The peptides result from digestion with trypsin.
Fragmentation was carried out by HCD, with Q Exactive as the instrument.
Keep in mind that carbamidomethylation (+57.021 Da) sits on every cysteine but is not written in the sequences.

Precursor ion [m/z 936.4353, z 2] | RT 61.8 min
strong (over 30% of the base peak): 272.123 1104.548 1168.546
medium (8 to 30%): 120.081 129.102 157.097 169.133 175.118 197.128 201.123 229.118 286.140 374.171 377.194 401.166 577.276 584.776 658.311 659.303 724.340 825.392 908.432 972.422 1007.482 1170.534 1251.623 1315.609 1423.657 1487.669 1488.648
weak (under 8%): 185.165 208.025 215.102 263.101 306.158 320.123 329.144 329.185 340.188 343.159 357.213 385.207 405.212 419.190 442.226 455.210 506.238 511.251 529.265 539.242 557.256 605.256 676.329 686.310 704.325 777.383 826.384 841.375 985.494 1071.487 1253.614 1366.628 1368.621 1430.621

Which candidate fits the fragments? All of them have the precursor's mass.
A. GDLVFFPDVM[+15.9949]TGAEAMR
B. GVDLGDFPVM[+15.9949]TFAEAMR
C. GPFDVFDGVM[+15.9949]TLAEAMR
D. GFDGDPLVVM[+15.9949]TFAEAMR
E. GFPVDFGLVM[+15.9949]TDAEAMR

B
Per candidate, the matched b and y ions number 9 for A, 22 for B, 6 for C, 11 for D and 6 for E.

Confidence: very strong
Ion assignments: 120.08 [imm(F)], 129.10 [a2], 157.10 [b2], 169.13 [int(PV-CO)], 175.12 [y1], 197.13 [int(PV)], 201.12 [int(DL-CO)], 215.10 [int(VD)], 229.12 [int(DL)], 263.10 [int(DF)], 272.12 [b3], 286.14 [int(DLG)], 306.16 [y2], 320.12 [int(GDF)], 357.21 [a4], 377.19 [y3], 385.21 [b4], 401.17 [int(DLGD)], 419.19 [int(FAEA)], 442.23 [b5], 506.24 [y4], 539.24 [b6-H2O], 557.26 [b6], 577.28 [y5], 584.78 [y10²⁺], 658.31 [y11²⁺], 676.33 [a7], 686.31 [b7-H2O], 704.33 [b7], 724.34 [y6], 825.39 [y7], 908.43 [y8-CH4SO], 972.42 [y8], 1071.49 [y9], 1104.55 [y10-CH4SO], 1168.55 [y10], 1251.62 [y11-CH4SO], 1315.61 [y11], 1366.63 [b13], 1423.66 [y13-CH4SO], 1430.62 [y12], 1487.67 [y13]